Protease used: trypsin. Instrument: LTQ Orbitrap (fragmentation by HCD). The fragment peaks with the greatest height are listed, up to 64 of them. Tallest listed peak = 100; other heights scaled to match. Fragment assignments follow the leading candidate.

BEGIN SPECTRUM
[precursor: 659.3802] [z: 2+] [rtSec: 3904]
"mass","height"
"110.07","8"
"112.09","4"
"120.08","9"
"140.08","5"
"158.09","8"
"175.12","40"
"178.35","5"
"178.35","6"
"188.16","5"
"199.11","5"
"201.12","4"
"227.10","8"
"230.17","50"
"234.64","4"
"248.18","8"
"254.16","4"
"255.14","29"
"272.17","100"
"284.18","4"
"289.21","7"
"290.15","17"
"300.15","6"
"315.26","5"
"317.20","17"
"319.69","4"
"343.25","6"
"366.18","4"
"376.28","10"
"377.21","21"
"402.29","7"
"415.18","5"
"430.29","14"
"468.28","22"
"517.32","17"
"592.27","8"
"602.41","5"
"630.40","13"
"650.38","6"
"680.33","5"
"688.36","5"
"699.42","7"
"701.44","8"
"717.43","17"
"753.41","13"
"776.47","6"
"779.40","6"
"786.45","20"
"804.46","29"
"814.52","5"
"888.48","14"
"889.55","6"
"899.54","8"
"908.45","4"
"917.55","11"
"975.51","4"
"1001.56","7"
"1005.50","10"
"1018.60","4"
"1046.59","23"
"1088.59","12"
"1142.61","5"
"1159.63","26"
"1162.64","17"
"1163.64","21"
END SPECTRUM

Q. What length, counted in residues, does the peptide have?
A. 10 residues.

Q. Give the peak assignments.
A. {"Imm-R-NH3": 112.09, "y1-NH3": 158.09, "y1": 175.12, "int. EP-CO": 199.11, "int. IS": 201.12, "int. EP": 227.10, "whole tag": 230.17, "y2-H2O": 254.16, "y2-NH3": 255.14, "y2": 272.17, "a1": 289.21, "b1": 317.20, "a2": 402.29, "b2": 430.29, "b3": 517.32, "a4": 602.41, "b4": 630.40, "precursor-H2O++": 650.38, "y6": 688.36, "b5-H2O": 699.42, "b5": 717.43, "a6": 776.47, "b6-H2O": 786.45, "b6": 804.46, "y8": 888.48, "a7": 889.55, "b7-H2O": 899.54, "b7": 917.55, "y9": 1001.56, "a8": 1018.60, "b8": 1046.59}

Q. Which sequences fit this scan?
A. {"(+229.16)-SISLSSLEPR": 0.99}